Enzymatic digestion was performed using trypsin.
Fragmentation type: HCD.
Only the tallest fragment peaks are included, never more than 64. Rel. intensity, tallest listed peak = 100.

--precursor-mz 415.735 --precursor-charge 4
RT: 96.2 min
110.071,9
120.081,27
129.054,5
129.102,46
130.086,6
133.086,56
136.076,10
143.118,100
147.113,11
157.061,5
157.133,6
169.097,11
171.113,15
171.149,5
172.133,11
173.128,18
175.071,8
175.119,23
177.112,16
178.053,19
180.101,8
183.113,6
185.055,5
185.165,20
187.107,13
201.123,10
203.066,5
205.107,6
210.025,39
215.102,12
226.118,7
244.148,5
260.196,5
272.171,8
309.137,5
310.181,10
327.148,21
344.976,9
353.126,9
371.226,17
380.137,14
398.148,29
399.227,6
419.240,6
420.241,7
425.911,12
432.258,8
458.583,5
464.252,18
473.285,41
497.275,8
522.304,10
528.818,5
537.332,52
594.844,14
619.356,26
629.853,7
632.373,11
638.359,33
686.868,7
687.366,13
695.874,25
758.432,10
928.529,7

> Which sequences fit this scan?
1. GLVDSDKGISLRFPR - secure, 99%

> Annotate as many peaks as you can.
120.081  immonium F
143.118  a2
171.113  b2
173.128  int IS-CO
175.071  int DS-CO
175.119  y1
183.113  int IS-H2O
185.055  int DS-H2O
187.107  int VD-CO
201.123  int IS
203.066  int DS
215.102  int VD
272.171  y2
371.226  int GISL
419.240  y3
425.911  y11^3
464.252  y12^3
473.285  y8^2
497.275  y13^3
528.818  y9-NH3^2
537.332  y9^2
594.844  y10^2
629.853  y11-NH3^2
638.359  y11^2
686.868  y12-H2O^2
687.366  y12-NH3^2
695.874  y12^2
758.432  y6-NH3
928.529  y8-NH3

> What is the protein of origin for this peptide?
DNA ligase 1 (LIG1, P18858), residues 860 to 874.